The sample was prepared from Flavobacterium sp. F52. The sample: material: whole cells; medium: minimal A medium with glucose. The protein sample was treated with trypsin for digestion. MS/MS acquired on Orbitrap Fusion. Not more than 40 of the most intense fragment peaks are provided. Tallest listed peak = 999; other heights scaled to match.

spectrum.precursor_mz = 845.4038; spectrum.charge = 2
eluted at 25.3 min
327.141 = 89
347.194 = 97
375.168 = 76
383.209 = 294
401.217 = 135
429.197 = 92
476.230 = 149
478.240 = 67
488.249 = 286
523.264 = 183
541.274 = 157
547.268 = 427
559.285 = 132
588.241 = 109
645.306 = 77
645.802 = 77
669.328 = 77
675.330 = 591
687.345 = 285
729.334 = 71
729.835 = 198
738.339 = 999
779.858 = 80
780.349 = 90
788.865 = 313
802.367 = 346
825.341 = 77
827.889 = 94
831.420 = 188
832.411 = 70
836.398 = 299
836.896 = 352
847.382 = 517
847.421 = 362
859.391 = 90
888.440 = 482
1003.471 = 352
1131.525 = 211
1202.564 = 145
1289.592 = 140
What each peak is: y3+ +EAK = 347.194, y4+ +E = 476.230, y5+ +A = 547.268, y6+ +Q = 675.330, y8+ +GV = 831.420, y9+ +G = 888.440, y10+ +D = 1003.471, y11+ +Q = 1131.525, y12+ +A = 1202.564, y13+ +S = 1289.592, y13++ = 645.306, y14++ +W = 738.339, y15++ +T = 788.865, b3+ +LTW = 401.217, b4+ +S = 488.249, b5+ +A = 559.285, b6+ +Q = 687.345, b7+ +D = 802.367, b8+ +G = 859.391, y14-H2O++ = 729.334, y14-NH3++ = 729.835, y15-H2O++ = 779.858, y15-NH3++ = 780.349, b3-H2O+ = 383.209, b5-H2O+ = 541.274, b6-H2O+ = 669.328, prec-H2O++ = 836.398, prec-NH3++ = 836.896, int TWS = 375.168, y13++ 13C = 645.802
Plausible peptides: {"LTWSAQDGGVQAEEAK": "99%"}
PTMs: none | Elemental formula: C72H112N20O27 | Calculated monoisotopic mass: 1688.8006 Da | Precursor mass error: -4.5 ppm | Share of listed intensity explained: 81% | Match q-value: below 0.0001 | Observed mass: 1688.793 Da | Order not shown by the fragments: G9-V10, E14-K16